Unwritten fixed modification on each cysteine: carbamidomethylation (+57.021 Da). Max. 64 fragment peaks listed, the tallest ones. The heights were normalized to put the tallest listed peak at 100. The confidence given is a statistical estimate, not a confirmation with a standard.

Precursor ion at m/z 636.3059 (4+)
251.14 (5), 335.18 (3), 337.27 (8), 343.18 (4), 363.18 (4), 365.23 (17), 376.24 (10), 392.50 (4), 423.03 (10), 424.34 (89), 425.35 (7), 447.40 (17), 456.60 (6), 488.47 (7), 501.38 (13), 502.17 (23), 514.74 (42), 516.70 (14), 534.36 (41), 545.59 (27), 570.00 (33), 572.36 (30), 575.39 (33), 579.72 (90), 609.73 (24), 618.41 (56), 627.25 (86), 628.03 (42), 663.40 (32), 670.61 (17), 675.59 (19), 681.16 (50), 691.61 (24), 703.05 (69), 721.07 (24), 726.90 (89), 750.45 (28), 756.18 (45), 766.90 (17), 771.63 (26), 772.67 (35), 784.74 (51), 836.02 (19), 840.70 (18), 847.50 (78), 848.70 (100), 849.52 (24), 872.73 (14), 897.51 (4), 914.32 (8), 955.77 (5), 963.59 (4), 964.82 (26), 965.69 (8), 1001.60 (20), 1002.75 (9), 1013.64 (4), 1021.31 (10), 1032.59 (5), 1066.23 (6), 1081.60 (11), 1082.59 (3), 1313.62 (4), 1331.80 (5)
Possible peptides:
#1 GGIHHITGVEHNEEGKPSESASNR: 99%
Chemical formula: C104H164N36O39
Theoretical neutral mass: 2541.1956 Da
Mass error: -0.5 ppm
Share of listed intensity explained: 70%
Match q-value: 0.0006
From protein: Pyruvate flavodoxin ferredoxin oxidoreductase, alpha subunit (porA, A0A0H3K8F3)
Location: 424-447
Taxon: Staphylococcus aureus
Labelled peaks: 337.27: a4, 365.23: b4, 376.24: y3, 424.34: y8++, 447.40: y4, 488.47: y9++, 501.38: b10++, 502.17: b5, 514.74: y14+++, 534.36: y5, 570.00: b11++, 609.73: y17+++, 627.25: b12++, 663.40: y6, 670.61: b19+++, 681.16: y19+++, 691.61: b13++, 703.05: y13++, 726.90: y20+++, 750.45: y7, 756.18: b14++, 771.63: y14++, 772.67: y21+++, 784.74: b15++, 836.02: y15++, 847.50: y8, 848.70: b16++, 872.73: b9, 914.32: y17++, 964.82: y18++, 1001.60: b10, 1002.75: b10 M+1, 1021.31: y19++, 1032.59: y10

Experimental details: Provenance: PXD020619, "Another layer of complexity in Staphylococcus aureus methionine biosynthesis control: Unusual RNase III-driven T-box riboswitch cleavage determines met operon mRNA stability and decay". Derived from Staphylococcus aureus subsp. aureus str. Newman. Sample details: strain: Newman; material: cells; medium: chemically defined medium without methionine; treatment: methionine addition after methionine deprivation; dose: 10 mM methionine. Proteins were subjected to digestion with trypsin. Fragment m/z values are accurate only to about 0.5.